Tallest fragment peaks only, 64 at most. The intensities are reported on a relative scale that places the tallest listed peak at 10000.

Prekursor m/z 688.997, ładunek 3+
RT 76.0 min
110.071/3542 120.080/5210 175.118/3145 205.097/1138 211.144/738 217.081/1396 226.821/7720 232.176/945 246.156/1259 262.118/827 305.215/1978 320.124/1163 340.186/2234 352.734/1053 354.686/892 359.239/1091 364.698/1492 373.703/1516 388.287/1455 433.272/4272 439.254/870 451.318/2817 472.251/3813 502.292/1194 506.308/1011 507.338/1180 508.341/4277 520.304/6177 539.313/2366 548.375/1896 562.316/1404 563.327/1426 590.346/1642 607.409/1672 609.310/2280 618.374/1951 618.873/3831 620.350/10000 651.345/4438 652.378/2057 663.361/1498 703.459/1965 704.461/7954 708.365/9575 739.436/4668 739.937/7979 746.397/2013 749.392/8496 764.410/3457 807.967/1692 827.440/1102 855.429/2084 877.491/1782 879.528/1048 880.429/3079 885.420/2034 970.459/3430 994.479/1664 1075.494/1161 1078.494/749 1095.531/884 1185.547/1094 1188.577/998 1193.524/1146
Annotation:
620.350,y6
708.365,b4
749.392,y7
520.304,b2
120.080,imm(F)
651.345,b3
433.272,b1
970.459,b6
175.118,y1
880.429,y8
855.429,b5
305.215,whole tag
994.479,y9
563.327,y5
217.081,internal DT
246.156,y2
502.292,b2-18
320.124,internal GFD
1193.524,y11-17
205.097,internal GF
827.440,a5
1185.547,b8
359.239,y3
506.308,y4
1095.531,y10
262.118,internal GGF
1078.494,y10-17
Interpretation: (tmtpro)-QSMGFDTNMEGGFLAR 99%
Mods: a TMTpro tag on the N-terminus
Explained intensity: 46%
Residues whose order the peaks leave open: none

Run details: Proteolysis: trypsin. MS instrument: Orbitrap Fusion Lumos.